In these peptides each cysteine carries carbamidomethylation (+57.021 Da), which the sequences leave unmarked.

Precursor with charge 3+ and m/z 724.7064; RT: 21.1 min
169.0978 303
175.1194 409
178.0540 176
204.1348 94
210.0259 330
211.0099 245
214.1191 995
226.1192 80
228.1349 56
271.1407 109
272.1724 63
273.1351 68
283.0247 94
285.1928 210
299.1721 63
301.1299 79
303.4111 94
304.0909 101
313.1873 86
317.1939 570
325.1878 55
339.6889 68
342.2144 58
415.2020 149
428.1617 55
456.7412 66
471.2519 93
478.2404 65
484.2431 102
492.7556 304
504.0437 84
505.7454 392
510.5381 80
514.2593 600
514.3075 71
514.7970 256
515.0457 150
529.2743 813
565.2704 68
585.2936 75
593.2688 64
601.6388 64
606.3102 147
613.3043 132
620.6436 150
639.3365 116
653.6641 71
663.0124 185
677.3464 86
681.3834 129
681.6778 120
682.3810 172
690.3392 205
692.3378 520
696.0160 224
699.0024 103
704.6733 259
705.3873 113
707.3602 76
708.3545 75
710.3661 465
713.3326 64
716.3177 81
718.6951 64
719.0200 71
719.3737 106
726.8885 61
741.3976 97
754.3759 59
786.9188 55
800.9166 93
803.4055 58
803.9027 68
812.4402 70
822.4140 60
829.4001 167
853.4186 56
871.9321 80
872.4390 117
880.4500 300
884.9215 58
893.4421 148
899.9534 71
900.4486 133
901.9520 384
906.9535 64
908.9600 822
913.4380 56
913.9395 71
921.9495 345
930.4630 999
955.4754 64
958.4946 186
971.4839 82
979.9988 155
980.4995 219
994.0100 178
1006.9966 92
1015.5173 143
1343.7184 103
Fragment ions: 175.1194 y1+ +R; 317.1939 y3+ +AA; 529.2743 y5+ +PD; 692.3378 y6+ +Y; 829.4001 y7+ +H; 415.2020 y7++; 853.4186 y14++; 901.9520 y15++ +P; 930.4630 y16++ +G; 979.9988 y17++ +V; 653.6641 y17+++; 1015.5173 y18++ +A; 677.3464 y18+++; 214.1191 b3+ +AAA; 313.1873 b4+ +V; 1343.7184 b13+; 822.4140 b15++ +HY; 893.4421 y15-NH3++; 921.9495 y16-NH3++; 971.4839 y17-NH3++; 1006.9966 y18-NH3++; 285.1928 a4+; 718.6951 p-H2O+++; 228.1349 int(AVG); 299.1721 int(AAVG); 325.1878 int(AVGP); 980.4995 y17++ M+1
Peptide matches:
1) AAAVGPGK[Carbamyl]RVETYHYPDAAR (likely, 80%)
Observed mass: 2171.097 Da

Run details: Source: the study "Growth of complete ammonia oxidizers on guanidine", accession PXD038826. organism=Candidatus Nitrospira inopinata. The sample was digested using trypsin. The instrument was Q Exactive HF, and the fragmentation method was HCD.